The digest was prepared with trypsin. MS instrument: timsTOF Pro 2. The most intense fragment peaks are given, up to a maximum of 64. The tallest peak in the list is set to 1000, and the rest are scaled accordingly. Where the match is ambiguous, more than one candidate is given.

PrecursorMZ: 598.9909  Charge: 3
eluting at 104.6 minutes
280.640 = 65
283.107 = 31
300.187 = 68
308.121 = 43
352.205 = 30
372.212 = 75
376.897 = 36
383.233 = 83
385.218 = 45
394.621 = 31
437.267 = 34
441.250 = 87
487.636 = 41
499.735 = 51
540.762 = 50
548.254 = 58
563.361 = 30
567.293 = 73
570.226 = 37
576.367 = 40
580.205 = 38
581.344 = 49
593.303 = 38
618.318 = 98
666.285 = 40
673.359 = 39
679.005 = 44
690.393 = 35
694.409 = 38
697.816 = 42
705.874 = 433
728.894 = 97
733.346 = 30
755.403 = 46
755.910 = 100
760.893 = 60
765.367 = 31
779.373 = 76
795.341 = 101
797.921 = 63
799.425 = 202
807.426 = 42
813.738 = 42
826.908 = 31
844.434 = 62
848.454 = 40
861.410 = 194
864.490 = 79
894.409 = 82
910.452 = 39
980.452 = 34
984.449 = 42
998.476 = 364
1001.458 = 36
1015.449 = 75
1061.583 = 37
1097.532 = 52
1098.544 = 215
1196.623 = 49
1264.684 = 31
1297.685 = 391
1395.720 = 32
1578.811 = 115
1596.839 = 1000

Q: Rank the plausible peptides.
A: VVSVLTVVHQDWLN(deam)GK (strong, 90%)

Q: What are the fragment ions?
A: 499.74: y8++ | 540.76: y9-NH3++ | 618.32: y5 | 673.36: b12-H2O++ | 705.87: y12++ | 733.35: y6 | 755.40: y13++ | 848.45: y15++ | 861.41: y7 | 980.45: y8-H2O | 998.48: y8 | 1097.53: y9 | 1196.62: y10 | 1578.81: y14-H2O | 1596.84: y14